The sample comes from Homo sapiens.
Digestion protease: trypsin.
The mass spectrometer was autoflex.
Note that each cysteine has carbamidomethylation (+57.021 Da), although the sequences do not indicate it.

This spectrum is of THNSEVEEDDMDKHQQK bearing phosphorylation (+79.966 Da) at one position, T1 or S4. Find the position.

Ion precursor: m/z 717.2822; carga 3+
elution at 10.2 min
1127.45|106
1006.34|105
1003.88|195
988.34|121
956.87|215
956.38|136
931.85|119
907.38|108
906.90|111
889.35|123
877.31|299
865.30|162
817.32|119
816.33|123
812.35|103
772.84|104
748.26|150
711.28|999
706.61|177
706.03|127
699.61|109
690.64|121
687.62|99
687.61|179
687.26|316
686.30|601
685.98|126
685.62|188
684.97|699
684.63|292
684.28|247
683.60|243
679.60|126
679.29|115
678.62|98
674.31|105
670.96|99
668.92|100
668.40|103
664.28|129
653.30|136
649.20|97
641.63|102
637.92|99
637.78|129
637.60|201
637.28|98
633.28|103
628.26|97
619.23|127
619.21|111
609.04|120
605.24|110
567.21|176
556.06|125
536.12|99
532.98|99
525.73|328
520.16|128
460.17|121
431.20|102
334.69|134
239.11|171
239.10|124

The site is S4, that is, THNS[+79.9663]EVEEDDMDKHQQK. The site that agrees with b2+ at 239.11 and y15++ at 956.38 is S4 and not T1.

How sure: 98%
Peaks accounted for: 239.11 (b2+); 334.69 (y5++); 520.16 (b4+); 628.26 (y10-H2O++); 637.28 (y10++); 637.78 (y10++ 13C); 637.92 (y15+++); 649.20 (b5+); 668.40 (y5+); 684.63 (precursor-H3PO4+++); 684.97 (precursor-H3PO4+++ 13C); 711.28 (precursor-H2O+++); 748.26 (b6+); 865.30 (b14-H2O++); 877.31 (b7+); 889.35 (b15-H3PO4++); 907.38 (y15-H3PO4++); 956.38 (y15++); 956.87 (y15++ 13C); 988.34 (b8-H2O+); 1006.34 (b8+)